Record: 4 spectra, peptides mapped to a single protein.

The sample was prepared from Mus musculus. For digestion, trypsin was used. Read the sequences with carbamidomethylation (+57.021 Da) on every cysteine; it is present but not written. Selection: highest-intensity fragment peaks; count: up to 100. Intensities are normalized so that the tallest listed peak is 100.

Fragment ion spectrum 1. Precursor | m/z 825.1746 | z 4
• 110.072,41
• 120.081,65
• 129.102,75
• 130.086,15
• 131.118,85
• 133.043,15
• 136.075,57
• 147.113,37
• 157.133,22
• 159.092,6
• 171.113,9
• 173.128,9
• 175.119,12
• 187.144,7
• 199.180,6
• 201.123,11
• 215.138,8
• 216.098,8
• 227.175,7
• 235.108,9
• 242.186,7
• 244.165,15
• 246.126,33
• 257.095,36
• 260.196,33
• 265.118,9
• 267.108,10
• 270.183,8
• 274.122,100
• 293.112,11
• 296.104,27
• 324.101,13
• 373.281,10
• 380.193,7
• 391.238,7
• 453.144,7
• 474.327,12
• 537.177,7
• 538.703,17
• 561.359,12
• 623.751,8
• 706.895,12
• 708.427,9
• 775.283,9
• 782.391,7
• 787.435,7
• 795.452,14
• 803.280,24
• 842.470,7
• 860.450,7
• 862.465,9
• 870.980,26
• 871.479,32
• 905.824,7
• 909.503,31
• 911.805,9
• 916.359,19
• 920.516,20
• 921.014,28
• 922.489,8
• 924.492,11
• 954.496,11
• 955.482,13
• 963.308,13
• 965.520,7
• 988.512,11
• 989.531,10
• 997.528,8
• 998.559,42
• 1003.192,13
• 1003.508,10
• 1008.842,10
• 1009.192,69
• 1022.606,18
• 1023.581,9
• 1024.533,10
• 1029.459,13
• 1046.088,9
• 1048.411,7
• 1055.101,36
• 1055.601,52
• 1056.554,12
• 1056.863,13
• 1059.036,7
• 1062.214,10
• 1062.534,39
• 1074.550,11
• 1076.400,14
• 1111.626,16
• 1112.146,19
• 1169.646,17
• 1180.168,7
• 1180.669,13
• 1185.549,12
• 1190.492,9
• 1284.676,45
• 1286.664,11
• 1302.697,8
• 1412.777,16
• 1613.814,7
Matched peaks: imm H at 110.072; imm F at 120.081; y1-H2O at 129.102; y1-NH3 at 130.086; imm C(cam) at 133.043; imm Y at 136.075; y1 at 147.113; internal LG at 171.113; y3^2 at 187.144; internal IL-CO at 199.180; internal TL at 215.138; internal GGT at 216.098; internal IL at 227.175; internal SF at 235.108; y2-H2O at 242.186; a2 at 246.126; y2 at 260.196; internal YE-CO at 265.118; internal EH at 267.108; internal LGV at 270.183; b2 at 274.122; internal YE at 293.112; internal CY-CO at 296.104; internal CY at 324.101; y3 at 373.281; internal EHI at 380.193; internal CYE at 453.144; y4 at 474.327; b8^2 at 538.703; y5 at 561.359; y12^2 at 706.895; y6 at 708.427; y7 at 795.452; y15^2 at 842.470; y16-NH3^2 at 862.465; y16^2 at 870.980; y16^2 isotope at 871.479; y8 at 909.503; y17^2 at 920.516; y17^2 isotope at 921.014; y26^3 at 954.496; y19^2 at 998.559; y20-H2O^2 at 1046.088; y20^2 at 1055.101; y20^2 isotope at 1055.601; b8 at 1076.400; y10 at 1169.646; y22^2 at 1180.168; y22^2 isotope at 1180.669; y11 at 1284.676; y12 at 1412.777
Call: ICYEEDEHILGVVGGTLKDFLNSFSTLLK (prob. 0.99)

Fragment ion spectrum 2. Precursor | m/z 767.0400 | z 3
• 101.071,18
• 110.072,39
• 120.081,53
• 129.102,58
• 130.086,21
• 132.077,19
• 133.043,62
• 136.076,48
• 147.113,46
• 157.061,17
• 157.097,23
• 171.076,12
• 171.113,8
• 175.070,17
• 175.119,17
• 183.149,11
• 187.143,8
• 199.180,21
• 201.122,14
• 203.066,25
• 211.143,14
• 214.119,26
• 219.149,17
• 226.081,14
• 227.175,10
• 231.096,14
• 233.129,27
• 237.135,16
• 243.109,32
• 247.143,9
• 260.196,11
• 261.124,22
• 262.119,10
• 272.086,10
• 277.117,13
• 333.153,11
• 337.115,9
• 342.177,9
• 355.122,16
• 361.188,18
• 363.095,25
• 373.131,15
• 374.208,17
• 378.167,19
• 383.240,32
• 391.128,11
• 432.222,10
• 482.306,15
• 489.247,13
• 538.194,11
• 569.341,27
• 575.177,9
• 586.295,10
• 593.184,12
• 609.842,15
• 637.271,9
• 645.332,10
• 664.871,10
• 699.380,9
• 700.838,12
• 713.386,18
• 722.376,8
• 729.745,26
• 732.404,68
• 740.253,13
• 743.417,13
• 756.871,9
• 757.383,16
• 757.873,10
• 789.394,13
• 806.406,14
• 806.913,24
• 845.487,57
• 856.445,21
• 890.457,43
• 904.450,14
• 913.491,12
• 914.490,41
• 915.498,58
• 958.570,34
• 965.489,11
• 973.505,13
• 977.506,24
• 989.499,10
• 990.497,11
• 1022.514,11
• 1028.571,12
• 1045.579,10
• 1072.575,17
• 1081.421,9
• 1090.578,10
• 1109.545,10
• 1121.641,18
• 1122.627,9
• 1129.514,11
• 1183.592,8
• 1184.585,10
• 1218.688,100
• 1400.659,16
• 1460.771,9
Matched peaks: imm Q at 101.071; imm H at 110.072; imm F at 120.081; y1-H2O at 129.102; y1-NH3 at 130.086; imm C(cam) at 133.043; imm Y at 136.076; y1 at 147.113; a2 at 175.070; b2 at 203.066; internal VNQ at 342.177; internal FVN at 361.188; b3 at 363.095; internal PYL at 374.208; internal TEF at 378.167; y3 at 383.240; internal CTE at 391.128; y4 at 482.306; internal FVNQ at 489.247; internal CTEF at 538.194; y5 at 569.341; b5-H2O at 575.177; b5 at 593.184; y10^2 at 609.842; y11-H2O^2 at 664.871; y12-NH3^2 at 722.376; y6 at 732.404; b6 at 740.253; y7 at 845.487; y8 at 958.570; b9 at 1081.421; y9 at 1121.641; y10 at 1218.688; y12 at 1460.771
Call: SDCTEFVNQPYLLYSVHVK (prob. 0.99)

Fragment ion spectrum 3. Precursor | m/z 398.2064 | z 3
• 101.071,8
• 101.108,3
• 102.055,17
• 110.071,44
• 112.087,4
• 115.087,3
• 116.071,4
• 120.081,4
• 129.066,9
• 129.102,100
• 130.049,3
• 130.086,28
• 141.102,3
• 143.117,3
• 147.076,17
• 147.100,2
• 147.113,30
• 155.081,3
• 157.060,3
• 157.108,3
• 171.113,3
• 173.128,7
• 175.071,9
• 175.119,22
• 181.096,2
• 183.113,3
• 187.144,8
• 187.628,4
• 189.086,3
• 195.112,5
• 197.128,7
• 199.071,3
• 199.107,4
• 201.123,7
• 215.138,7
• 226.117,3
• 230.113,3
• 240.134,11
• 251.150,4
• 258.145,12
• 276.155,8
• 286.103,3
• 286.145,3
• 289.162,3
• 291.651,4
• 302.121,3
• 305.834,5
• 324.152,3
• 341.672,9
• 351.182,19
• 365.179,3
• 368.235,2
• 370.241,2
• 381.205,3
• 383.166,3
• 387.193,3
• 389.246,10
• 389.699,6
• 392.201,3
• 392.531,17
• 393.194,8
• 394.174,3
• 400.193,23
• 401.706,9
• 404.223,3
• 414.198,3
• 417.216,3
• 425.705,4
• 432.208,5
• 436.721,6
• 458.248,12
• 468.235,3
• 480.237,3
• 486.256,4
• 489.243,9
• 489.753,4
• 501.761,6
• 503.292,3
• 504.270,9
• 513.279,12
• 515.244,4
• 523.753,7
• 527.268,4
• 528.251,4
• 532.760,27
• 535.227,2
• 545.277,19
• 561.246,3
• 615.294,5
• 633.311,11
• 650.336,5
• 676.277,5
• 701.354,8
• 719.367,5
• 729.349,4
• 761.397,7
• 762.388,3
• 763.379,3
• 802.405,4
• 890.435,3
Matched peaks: a1 at 101.108; imm E at 102.055; y1-H2O at 129.102; y1-NH3 at 130.086; y1 at 147.113; b2-NH3 at 199.107; y2-H2O at 258.145; y2 at 276.155; y6^2 at 381.205; precursor-H2O^3 at 392.201; precursor-NH3^3 at 392.531; b7-NH3^2 at 394.174; b4-H2O at 414.198; b4 at 432.208; y7-H2O^2 at 436.721; y8-H2O^2 at 480.237; y4-H2O at 486.256; y8^2 at 489.243; y4 at 504.270; b9-NH3^2 at 515.244; b9^2 at 523.753; y9^2 at 532.760; y5-H2O at 615.294; y5 at 633.311; y6 at 761.397; y7 at 890.435
Call: KSSEKEDLEK (prob. 0.99)
Further peaks fit a co-eluting peptide: RQDLHQQNR, charge 3, m/z 398.87; its peaks: y1 at 175.119; y2 at 289.162; b3 at 400.193; y3 at 417.216; b4 at 513.279; y4 at 545.277; b5 at 650.336

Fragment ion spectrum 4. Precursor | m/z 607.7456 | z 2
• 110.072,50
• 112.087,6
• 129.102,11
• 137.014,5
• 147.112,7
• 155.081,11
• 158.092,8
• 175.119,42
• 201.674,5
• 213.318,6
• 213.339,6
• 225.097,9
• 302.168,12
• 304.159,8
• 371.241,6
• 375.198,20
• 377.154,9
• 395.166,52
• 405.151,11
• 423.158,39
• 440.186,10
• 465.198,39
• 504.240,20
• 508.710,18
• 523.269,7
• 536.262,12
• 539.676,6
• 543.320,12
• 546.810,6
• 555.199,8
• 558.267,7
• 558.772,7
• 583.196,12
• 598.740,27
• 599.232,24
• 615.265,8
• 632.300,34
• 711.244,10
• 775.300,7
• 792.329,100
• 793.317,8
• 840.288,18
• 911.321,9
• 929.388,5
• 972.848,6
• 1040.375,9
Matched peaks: imm H at 110.072; imm R-NH3 at 112.087; y1-NH3 at 158.092; y1 at 175.119; internal SH at 225.097; y2 at 304.159; y3 at 375.198; a4 at 395.166; b4-H2O at 405.151; b4 at 423.158; y7^2 at 465.198; y4 at 504.240; y8^2 at 508.710; a5 at 555.199; b5 at 583.196; precursor-H2O^2 at 598.740; precursor-NH3^2 at 599.232; y5-NH3 at 615.265; y5 at 632.300; b6 at 711.244; y6-NH3 at 775.300; y6 at 792.329; b7 at 840.288; b8 at 911.321; y7 at 929.388; b9 at 1040.375
Call: [Gln->pyro-Glu]-QSSHCQEAER (prob. 0.99)

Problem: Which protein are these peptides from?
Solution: Guanylate cyclase soluble subunit alpha-1 (Gucy1a1, Q9ERL9).

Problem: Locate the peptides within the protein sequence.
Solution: KSSEKEDLEK (107-116), ICYEEDEHILGVVGGTLKDFLNSFSTLLK (143-171), QSSHCQEAER (172-181), SDCTEFVNQPYLLYSVHVK (242-260).

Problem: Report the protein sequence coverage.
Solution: 68/691 residues (10%).